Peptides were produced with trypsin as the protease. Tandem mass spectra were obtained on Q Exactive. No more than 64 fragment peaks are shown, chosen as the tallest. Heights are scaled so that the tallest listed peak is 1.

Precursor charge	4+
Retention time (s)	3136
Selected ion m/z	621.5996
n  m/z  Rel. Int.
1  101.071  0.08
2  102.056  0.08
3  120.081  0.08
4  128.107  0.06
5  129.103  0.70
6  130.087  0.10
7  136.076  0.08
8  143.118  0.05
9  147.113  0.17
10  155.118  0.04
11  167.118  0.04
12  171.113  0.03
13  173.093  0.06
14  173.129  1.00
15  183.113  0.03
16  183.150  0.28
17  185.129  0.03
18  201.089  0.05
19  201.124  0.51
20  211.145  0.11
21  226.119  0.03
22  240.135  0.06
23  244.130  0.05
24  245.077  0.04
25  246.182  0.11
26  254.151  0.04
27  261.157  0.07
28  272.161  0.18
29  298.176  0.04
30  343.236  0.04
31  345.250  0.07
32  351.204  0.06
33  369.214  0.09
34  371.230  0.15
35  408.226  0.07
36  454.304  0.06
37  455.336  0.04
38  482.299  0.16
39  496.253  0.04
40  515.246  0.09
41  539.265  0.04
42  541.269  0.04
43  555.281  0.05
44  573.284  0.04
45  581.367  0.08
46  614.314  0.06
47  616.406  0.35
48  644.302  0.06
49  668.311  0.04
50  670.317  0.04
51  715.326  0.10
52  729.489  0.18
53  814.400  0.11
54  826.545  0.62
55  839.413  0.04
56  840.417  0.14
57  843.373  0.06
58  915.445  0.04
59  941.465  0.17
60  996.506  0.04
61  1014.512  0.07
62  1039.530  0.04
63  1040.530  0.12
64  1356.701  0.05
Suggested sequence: AEKGEEAVTVKVDETAPLSALVVK
How sure: 99%
Theoretical neutral mass: 2482.3530 Da | Mass error: +6.5 ppm | Bonds covered: 13 of 23 | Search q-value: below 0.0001 | Measured neutral mass: 2482.369 Da | Residues whose order the peaks leave open: A1-E2, K3-E5, E6-A7, K11-D13, E14-A16, S19-L21
Explained peaks: 147.113 y1+; 246.182 y2+; 345.250 y3+; 173.129 y3++; 616.406 y6+; 729.489 y7+; 826.545 y8+; 201.089 b2+; 515.246 b5+; 715.326 b7+; 814.400 b8+; 915.445 b9+; 1014.512 b10+; 1356.701 b13+; 129.103 y1-H2O+; 130.087 y1-NH3+; 996.506 b10-H2O+; 173.093 a2+; 143.118 int AV-CO; 171.113 int AV; 183.113 int VT-H2O; 183.150 int PL-CO; 185.129 int AL; 201.124 int VT; 211.145 int PL; 245.077 int DE; 254.151 int AVT-H2O; 272.161 int AVT; 298.176 int PLS; 369.214 int APLS; 371.230 int AVTV; 482.299 int PLSAL; 581.367 int PLSALV; 102.056 imm. E